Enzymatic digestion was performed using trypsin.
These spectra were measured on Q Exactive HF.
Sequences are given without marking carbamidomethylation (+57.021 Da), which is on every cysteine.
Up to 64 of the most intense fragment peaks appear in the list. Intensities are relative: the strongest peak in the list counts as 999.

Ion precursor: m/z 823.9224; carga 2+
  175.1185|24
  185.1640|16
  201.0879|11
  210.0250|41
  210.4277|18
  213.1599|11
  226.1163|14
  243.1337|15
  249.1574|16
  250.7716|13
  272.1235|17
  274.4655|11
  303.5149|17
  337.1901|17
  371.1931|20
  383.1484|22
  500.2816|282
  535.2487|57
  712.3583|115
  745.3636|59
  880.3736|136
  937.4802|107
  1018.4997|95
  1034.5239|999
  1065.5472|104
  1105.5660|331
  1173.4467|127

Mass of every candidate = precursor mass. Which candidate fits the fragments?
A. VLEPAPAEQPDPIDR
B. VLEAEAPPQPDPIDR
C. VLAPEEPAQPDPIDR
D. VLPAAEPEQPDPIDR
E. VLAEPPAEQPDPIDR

It is B, VLEAEAPPQPDPIDR.

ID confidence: confident, 99%
Marked peaks: 175.1185 y1; 185.1640 a2; 201.0879 int(EA); 213.1599 b2; 226.1163 int(PQ); 243.1337 int(LE); 272.1235 int(AEA); 500.2816 y4; 535.2487 int(PPQPD); 712.3583 y6; 937.4802 y8; 1034.5239 y9; 1105.5660 y10